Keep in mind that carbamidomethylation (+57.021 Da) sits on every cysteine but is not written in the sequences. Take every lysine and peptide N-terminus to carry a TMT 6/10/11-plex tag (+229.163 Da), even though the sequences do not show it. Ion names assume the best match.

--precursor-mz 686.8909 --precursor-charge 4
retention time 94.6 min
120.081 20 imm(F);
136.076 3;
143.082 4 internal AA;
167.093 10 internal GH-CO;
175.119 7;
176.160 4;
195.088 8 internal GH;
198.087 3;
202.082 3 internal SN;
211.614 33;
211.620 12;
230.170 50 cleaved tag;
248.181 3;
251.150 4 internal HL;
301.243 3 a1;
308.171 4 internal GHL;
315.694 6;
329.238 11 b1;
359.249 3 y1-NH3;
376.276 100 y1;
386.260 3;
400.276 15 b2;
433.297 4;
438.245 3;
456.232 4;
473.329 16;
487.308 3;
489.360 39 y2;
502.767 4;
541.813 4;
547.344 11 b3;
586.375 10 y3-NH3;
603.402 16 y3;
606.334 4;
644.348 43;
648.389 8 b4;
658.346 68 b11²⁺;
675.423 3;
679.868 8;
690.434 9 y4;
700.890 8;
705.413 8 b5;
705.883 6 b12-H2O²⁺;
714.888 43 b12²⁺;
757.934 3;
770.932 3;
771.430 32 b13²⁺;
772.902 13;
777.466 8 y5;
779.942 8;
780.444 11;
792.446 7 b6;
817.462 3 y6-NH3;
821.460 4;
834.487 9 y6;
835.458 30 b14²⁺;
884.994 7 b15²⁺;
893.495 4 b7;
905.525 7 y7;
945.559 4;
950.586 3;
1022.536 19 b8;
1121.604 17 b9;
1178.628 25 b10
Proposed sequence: VAFTGSTEVGHLIQVAAGSSNLK
Chance of being right: 0.99
Intensity explained: 73% | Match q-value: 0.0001 | Protein match: Aldehyde dehydrogenase, mitochondrial (Aldh2, P47738) | Species: Mus musculus

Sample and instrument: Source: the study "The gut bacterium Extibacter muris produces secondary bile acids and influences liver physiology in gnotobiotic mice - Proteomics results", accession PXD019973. Material from Mus musculus was analysed. The protease used was trypsin. Tandem mass spectra were obtained on Q Exactive HF.